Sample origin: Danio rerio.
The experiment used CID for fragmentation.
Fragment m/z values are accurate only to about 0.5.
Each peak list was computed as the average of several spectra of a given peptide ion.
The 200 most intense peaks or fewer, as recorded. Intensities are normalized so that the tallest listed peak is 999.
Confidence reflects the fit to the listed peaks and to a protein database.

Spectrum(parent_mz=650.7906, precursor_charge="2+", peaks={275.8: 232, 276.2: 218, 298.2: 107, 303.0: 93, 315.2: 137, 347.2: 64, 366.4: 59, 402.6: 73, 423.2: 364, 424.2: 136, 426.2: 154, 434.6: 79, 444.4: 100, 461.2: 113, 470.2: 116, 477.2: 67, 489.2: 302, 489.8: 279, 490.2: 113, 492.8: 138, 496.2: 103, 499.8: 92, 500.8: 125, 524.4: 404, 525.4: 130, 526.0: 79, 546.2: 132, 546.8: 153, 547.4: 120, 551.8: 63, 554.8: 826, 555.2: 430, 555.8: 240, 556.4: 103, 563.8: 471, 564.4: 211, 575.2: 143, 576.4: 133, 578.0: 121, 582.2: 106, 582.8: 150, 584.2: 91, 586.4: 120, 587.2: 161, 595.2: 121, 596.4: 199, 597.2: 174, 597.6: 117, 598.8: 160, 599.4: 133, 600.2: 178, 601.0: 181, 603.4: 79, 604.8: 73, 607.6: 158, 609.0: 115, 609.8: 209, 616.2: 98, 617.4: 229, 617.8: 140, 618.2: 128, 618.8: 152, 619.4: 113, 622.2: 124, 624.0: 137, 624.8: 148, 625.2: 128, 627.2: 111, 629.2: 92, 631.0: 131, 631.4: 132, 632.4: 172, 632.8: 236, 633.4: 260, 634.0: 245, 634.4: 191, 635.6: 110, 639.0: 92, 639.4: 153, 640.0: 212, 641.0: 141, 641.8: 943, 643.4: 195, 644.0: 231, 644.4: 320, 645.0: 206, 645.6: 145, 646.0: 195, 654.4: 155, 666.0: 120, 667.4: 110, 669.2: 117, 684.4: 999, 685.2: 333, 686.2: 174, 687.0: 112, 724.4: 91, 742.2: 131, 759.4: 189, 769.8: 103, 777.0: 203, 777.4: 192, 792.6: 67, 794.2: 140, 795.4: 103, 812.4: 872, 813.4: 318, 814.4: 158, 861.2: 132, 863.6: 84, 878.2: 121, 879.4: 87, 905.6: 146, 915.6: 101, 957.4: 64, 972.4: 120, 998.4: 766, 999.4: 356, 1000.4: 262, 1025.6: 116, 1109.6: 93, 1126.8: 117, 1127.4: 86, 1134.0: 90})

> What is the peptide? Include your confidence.
SSQWQC(+57.02)TFTR
How sure: 99%

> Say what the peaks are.
- y5, 684.4
- parent-H2O²⁺, 641.8
- y6, 812.4
- y7, 998.4
- y8²⁺, 563.8
- y4, 524.4
- y3, 423.2
- y7 isotope, 999.4
- y6 isotope, 813.4
- b4, 489.2
- b5, 617.4
- y2, 276.2
- b6, 777.4
- y3 isotope, 424.2
- y4 isotope, 525.4
- a4, 461.2

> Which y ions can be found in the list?
y2, y3, y4, y5, y6, y7 and y8.